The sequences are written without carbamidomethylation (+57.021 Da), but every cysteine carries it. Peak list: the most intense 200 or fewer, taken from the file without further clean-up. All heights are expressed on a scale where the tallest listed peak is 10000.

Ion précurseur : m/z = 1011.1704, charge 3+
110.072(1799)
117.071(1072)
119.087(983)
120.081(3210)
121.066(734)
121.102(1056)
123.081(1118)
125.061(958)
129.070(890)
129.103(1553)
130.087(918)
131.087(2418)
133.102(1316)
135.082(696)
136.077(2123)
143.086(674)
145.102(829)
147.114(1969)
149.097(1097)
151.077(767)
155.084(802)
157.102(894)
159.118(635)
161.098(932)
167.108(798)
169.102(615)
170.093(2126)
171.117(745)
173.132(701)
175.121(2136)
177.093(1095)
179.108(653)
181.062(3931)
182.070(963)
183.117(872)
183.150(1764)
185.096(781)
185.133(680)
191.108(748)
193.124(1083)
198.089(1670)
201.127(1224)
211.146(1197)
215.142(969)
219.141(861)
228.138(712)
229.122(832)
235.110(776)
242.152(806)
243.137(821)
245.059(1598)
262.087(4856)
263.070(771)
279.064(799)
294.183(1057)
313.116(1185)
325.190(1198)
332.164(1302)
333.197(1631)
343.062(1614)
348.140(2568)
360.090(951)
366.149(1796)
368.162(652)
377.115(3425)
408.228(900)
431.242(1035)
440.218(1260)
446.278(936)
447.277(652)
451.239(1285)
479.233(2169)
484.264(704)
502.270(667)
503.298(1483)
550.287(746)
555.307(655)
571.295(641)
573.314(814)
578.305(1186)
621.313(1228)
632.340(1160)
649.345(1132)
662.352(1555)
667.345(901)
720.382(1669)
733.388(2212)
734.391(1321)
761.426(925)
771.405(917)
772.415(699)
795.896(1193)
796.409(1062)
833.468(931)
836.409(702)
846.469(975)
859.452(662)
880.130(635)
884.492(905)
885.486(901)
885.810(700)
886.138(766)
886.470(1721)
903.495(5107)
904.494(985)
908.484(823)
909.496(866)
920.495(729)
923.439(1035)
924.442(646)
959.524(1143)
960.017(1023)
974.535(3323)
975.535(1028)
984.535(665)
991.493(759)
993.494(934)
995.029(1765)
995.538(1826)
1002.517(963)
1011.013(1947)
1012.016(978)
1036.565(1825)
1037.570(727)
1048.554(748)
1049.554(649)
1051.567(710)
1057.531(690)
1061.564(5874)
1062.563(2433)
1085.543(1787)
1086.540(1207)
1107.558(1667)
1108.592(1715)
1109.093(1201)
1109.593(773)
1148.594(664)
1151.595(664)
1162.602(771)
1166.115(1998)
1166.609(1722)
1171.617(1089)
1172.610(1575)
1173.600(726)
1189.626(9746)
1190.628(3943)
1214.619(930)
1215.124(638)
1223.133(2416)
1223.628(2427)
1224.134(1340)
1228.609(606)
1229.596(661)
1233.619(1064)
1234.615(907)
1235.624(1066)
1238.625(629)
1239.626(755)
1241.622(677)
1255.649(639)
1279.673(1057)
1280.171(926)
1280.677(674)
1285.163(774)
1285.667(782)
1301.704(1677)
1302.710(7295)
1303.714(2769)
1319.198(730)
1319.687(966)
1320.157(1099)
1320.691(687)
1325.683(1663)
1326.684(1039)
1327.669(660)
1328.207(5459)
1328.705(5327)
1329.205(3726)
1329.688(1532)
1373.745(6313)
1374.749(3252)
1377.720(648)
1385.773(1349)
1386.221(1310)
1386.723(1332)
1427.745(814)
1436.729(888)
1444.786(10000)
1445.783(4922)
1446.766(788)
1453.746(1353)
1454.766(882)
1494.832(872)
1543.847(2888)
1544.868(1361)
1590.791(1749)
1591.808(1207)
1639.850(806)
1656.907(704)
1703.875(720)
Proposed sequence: NM(ox)DPLNDNIATLLHQSSDKFVSELWK
Posterior probability: 0.99
Modified residues: oxidation on M2
Mass error: +4.5 ppm
Cleavages seen: 20 of 25
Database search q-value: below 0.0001
Protein match: Myosin-9 (MYH9, P35579)
Precursor neutral mass: 3030.489 Da
Residues the ladder does not order: N1-M2, T11-L12, D18-K19, S22-E23
Peak identities: Imm-H = 110.07, Imm-F = 120.08, y1-18 = 129.10, y1-17 = 130.09, y1 = 147.11, b2-64 = 198.09, b2-17 = 245.06, b2 = 262.09, b3-64 = 313.12, internal-PLN = 325.19, y2 = 333.20, b3-17 = 360.09, b3 = 377.12, internal-DPLN = 440.22, y3 = 446.28, y5 = 662.35, internal-PLNDNI = 667.35, y6 = 761.43, y13^2 = 795.90, y7 = 908.48, y16^2 = 959.52, y17^2 = 995.03, y17^2 M+1 = 995.54, y18^2 = 1051.57, y19^2 = 1108.59, y19^2 M+1 = 1109.09, y19^2 M+2 = 1109.59, y9 = 1151.60, y20^2 = 1166.12, y20^2 M+1 = 1166.61, y21-17^2 = 1214.62, y21-17^2 M+1 = 1215.12, y21^2 = 1223.13, y21^2 M+1 = 1223.63, y21^2 M+2 = 1224.13, y22^2 = 1279.67, y22^2 M+1 = 1280.17, y22^2 M+2 = 1280.68, y23-18^2 = 1319.20, y11 = 1325.68, y11 M+1 = 1326.68, y23^2 = 1328.21, y23^2 M+1 = 1328.71, y23^2 M+2 = 1329.21, y12-17 = 1436.73, y12 = 1453.75, y13 = 1590.79, y14 = 1703.88

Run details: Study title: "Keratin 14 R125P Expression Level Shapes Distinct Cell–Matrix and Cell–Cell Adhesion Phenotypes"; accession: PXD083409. Taxon: Homo sapiens. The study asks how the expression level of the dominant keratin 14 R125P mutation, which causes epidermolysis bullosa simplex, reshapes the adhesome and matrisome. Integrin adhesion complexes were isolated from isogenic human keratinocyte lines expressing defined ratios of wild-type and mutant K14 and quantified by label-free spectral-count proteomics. Recorded for this sample: material: integrin adhesion complexes from keratinocytes; time: 72 h culture; extract: DTBP-crosslinked integrin adhesion complex isolation, in-gel trypsin digestion. The digesting enzyme was trypsin. Mass spectrometer used: Q Exactive HF.